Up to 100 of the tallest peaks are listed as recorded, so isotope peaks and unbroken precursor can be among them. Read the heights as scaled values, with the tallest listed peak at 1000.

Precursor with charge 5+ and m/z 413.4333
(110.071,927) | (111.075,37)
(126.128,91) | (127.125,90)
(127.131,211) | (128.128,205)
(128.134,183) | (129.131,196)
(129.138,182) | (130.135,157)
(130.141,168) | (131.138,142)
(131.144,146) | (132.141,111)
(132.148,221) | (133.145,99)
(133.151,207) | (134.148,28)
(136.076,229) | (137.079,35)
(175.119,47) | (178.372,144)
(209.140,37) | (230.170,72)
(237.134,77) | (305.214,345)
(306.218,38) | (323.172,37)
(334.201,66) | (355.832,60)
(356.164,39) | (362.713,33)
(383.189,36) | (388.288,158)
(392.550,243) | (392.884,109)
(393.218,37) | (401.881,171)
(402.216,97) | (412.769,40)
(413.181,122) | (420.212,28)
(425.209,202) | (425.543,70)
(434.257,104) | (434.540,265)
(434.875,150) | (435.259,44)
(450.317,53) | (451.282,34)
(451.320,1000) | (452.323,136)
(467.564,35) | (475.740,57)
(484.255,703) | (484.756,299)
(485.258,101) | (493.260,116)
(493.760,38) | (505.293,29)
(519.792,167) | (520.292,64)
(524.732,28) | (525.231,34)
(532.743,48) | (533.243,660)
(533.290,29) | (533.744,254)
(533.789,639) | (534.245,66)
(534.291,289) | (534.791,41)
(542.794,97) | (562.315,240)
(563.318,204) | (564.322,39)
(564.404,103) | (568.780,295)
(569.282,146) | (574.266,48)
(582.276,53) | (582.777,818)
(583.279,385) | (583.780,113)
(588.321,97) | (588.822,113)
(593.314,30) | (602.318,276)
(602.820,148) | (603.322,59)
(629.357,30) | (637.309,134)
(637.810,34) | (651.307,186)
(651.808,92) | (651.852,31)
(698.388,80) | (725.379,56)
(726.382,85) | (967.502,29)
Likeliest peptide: [+304.2071]-RHS[+79.9663]GQDVHVVLK[+304.2071] - 0.99
Formula: C75[13C]14H150N23[15N]4O26P
Precursor error: -1.6 ppm
Intensity explained: 72%
Backbone bonds with an ion: 7 of 11
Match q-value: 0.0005
Organism: Mus musculus
Precursor neutral mass: 2062.130 Da
What each peak is: immonium H (110.07), immonium H 13C (111.08), reporter (126.13), reporter (127.13), reporter (127.13), reporter (128.13), reporter (128.13), reporter (129.13), reporter (129.14), reporter (130.14), reporter (130.14), reporter (131.14), reporter (131.14), reporter (132.14), reporter (132.15), reporter (133.15), reporter (133.15), reporter (134.15), internal VH-CO (209.14), internal VH (237.13), cleaved tag (305.21), cleaved tag 13C (306.22), b3-H3PO4++ (334.20), b6+++ (355.83), b6+++ 13C (356.16), b4-H3PO4++ (362.71), b3++ (383.19), b8+++ (434.54), b8+++ 13C (434.88), y1 (451.32), y1 13C (452.32), b9+++ (467.56), b6-H3PO4++ (484.26), b6-H3PO4++ 13C (484.76), b6-H3PO4++ 13C2 (485.26), b6-NH3++ (524.73), b6-NH3++ 13C (525.23), b6++ (533.24), b6++ 13C (533.74), b7-H3PO4++ (533.79), b6++ 13C2 (534.25), b7-H3PO4++ 13C (534.29), b7-H3PO4++ 13C2 (534.79), y2 (564.40), b7-NH3++ (574.27), b7++ (582.78), b7++ 13C (583.28), b7++ 13C2 (583.78), b8-H3PO4++ (602.32), b8-H3PO4++ 13C (602.82), b8-H3PO4++ 13C2 (603.32), b8++ (651.31), b8++ 13C (651.81), b9-H3PO4++ (651.85), b6-H3PO4 (967.50)

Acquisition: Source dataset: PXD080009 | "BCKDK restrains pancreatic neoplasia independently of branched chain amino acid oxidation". This one is from Mus musculus. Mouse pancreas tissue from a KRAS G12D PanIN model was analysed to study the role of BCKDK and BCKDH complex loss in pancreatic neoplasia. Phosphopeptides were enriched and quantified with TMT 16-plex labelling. Experimental condition: material: pancreas tissue; extract: phosphopeptide enrichment (Fe-NTA). Digestion protease: trypsin. For these measurements the instrument was Orbitrap Fusion Lumos and fragmentation was done by HCD.